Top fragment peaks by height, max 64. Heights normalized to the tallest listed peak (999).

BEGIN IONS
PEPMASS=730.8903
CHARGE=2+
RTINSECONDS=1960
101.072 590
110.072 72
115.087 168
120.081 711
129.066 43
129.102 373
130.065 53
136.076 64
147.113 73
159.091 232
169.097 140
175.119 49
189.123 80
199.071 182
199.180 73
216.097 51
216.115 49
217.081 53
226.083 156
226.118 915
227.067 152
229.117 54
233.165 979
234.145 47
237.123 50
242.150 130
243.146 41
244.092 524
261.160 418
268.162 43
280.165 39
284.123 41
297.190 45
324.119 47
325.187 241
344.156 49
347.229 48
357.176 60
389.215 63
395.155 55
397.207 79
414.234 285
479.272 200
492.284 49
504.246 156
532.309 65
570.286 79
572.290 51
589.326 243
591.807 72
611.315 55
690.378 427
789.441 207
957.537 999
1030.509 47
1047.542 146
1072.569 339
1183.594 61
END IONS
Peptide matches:
1. FLQDPAVTGGQLSK 99%
Formula: C65H105N17O21; Calculated monoisotopic mass: 1459.7671 Da; Error: -0.7 ppm; Cleavages seen: 10 of 13; Source protein: PDZ domain trypsin-like serine protease (CCNA_03396, A0A0H3CET4); Measured neutral mass: 1459.766 Da; Residues the ladder does not order: F1-L2, P5-A6, G10-Q11
Annotation: 101.07 (imm Q) | 120.08 (imm F) | 129.10 (y1-H2O) | 147.11 (y1) | 169.10 (internal-PA) | 216.10 (internal-TGG) | 233.17 (a2) | 234.15 (y2) | 242.15 (internal-LQ) | 244.09 (internal-QD) | 261.16 (b2) | 284.12 (internal-DPA) | 344.16 (internal-TGGQ) | 347.23 (y3) | 357.18 (internal-LQD) | 389.22 (b3) | 479.27 (y10^2) | 504.25 (b4) | 532.31 (y5) | 589.33 (y6) | 591.81 (y12-H2O^2) | 690.38 (y7) | 789.44 (y8) | 957.54 (y10) | 1072.57 (y11) | 1183.59 (y12-NH3)

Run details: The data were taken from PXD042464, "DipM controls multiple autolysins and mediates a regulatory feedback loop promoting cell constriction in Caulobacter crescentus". Sample from Caulobacter vibrioides. The sample: strain: NA1000 derivative; material: cells; extract: anti-FLAG co-immunoprecipitation after formaldehyde crosslinking. Cleaved with trypsin. The measurements used Q Exactive Plus as the mass spectrometer and HCD for fragmentation.